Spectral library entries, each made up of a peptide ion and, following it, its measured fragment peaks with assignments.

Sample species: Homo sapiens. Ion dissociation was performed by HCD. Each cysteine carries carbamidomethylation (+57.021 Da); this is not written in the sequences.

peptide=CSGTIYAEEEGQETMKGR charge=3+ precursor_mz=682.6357
129.066 [24.1]
133.043 [86.0] [a1]
136.075 [60.9] [immonium Y]
157.061 [52.5]
175.053 [28.3]
201.087 [30.2] [internal-AE]
203.048 [18.6]
207.112 [25.5] [internal-YA-CO]
220.075 [83.3] [a2]
232.140 [65.9] [y2]
235.106 [32.1] [internal-YA]
248.069 [62.3] [b2]
249.159 [18.8]
254.149 [24.6]
259.091 [19.2] [internal-EE]
287.079 [18.3] [b3-H2O]
305.090 [32.3] [b3]
360.234 [35.0] [y3]
388.128 [57.4] [b4-H2O]
406.138 [30.7] [b4]
408.197 [30.4]
491.280 [19.2]
501.211 [24.4] [b5-H2O]
518.249 [21.6] [y9^2+]
573.760 [18.5] [y10-H2O^2+]
582.769 [19.5] [y10^2+]
592.324 [44.7] [y5]
647.291 [35.8] [y11^2+]
721.364 [47.6] [y6]
764.339 [96.4] [y13^2+]
820.878 [18.8] [y14^2+]
821.380 [25.2] [y14^2+ 13C]
849.423 [20.5] [y7]
899.919 [24.4] [y16^2+]
906.444 [100.0] [y8]
1035.486 [61.0] [y9]
1164.529 [39.2] [y10]
1293.571 [35.5] [y11]
1364.612 [42.4] [y12]
1527.676 [18.0] [y13]
P(correct): 99%

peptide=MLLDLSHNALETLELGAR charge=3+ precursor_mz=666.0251
110.072 [8.7] [immonium H]
155.119 [12.1]
158.093 [7.7] [y1-NH3]
172.116 [43.4]
175.120 [20.2] [y1]
187.145 [11.9] [internal-TL-CO]
203.122 [17.2]
215.140 [8.7] [internal-TL]
217.138 [100.0] [a2]
225.099 [8.0] [internal-SH]
228.135 [6.7]
231.117 [18.4]
243.134 [6.8] [internal-LE]
245.133 [32.3] [b2]
286.152 [7.4] [y3-NH3]
294.953 [7.3]
303.179 [32.9] [y3]
399.237 [6.2] [y4-NH3]
416.264 [52.9] [y4]
523.266 [6.3]
527.297 [12.2] [y5-H2O]
545.307 [65.9] [y5]
638.293 [7.5]
658.391 [27.5] [y6]
662.373 [7.4]
680.338 [9.4]
751.376 [16.6]
759.440 [45.9] [y7]
864.465 [7.8]
870.473 [10.8] [y8-H2O]
872.540 [38.3]
876.472 [8.3] [y16^2+]
888.483 [40.2] [y8]
983.561 [6.8] [y9-H2O]
993.506 [6.1]
995.502 [24.2] [b9]
1001.570 [21.1] [y9]
1072.607 [16.6] [y10]
1108.588 [10.4] [b10]
1186.650 [18.2] [y11]
P(correct): 99%

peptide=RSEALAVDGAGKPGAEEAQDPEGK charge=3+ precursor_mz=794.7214
129.093 [4.8]
129.102 [79.2] [y1-H2O]
129.111 [4.1] [a1]
186.124 [49.9] [y2-H2O]
204.134 [33.6] [y2]
227.102 [4.0] [internal-PE]
355.162 [4.3] [internal-PGAE]
412.216 [4.4] [y4-H2O]
430.229 [93.7] [y4]
481.244 [8.2]
545.255 [9.8] [y5]
557.305 [9.7] [b5]
569.305 [12.9] [b12-H2O^2+]
614.281 [18.6] [y12^2+]
626.842 [4.8] [b13^2+]
628.344 [27.2] [b6]
683.299 [4.2]
727.413 [21.9] [b7]
744.347 [8.8] [y7]
770.865 [5.0] [y16^2+]
772.325 [5.3]
789.048 [12.2] [precursor-NH3^3+]
796.474 [12.8]
798.323 [55.1]
842.434 [54.5] [b8]
899.465 [23.0] [b9]
900.453 [5.0]
919.955 [4.9]
942.502 [14.7] [a10]
970.495 [52.9] [b10]
976.971 [61.1] [b20^2+]
1002.440 [4.4] [y9]
1027.521 [48.0] [b11]
1044.544 [15.1]
1073.486 [3.6] [y10]
1090.518 [5.5]
1130.485 [5.2] [y11]
1131.493 [8.6]
1155.613 [34.7] [b12]
1227.548 [100.0] [y12]
P(correct): 99%